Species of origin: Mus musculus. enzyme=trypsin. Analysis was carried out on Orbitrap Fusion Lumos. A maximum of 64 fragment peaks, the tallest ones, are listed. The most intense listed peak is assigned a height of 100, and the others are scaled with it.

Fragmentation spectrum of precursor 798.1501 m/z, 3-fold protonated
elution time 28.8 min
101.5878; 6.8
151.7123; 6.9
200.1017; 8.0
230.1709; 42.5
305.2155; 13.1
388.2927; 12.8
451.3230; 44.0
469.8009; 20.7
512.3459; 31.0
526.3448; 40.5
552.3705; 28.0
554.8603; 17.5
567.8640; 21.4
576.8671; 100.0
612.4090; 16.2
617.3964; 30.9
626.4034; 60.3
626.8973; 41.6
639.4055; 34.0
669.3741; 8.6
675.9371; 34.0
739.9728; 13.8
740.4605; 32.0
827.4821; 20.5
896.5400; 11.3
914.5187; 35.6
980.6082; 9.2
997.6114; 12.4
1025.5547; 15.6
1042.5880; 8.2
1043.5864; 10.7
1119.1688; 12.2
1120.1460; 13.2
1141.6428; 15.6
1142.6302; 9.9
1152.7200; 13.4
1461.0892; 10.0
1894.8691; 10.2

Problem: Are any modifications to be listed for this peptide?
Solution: Yes, report a TMTpro tag on the N-terminus, a TMTpro tag on K1 and a TMTpro tag on K14.

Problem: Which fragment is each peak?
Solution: {"305.22": "whole tag", "451.32": "y1", "469.80": "b3++", "526.34": "b4++", "552.37": "y2", "567.86": "b5-H2O++", "576.87": "b5++", "617.40": "b6-H2O++", "626.40": "b6++", "639.41": "y3", "675.94": "b7++", "739.97": "b8++", "740.46": "y4", "827.48": "y5", "914.52": "y6", "1025.55": "y7-NH3", "1042.59": "y7", "1043.59": "y7 isotope", "1141.64": "y8", "1152.72": "b5"}

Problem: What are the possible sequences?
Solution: [TMTpro]-K[TMTpro]NSLTVVQSSTSTK[TMTpro] - 99%

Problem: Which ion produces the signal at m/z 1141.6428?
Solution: The identity of the m/z 1141.6428 peak is y8: the last 8 residues (VQSSTSTK), charge 1+.

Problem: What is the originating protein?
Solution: MKIAA0044 protein (Ppp2r5c, Q6ZQK4), residues 53 to 66.

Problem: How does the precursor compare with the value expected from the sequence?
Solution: The calculated m/z equals 798.1458; accordingly, the error equals +5.4 ppm.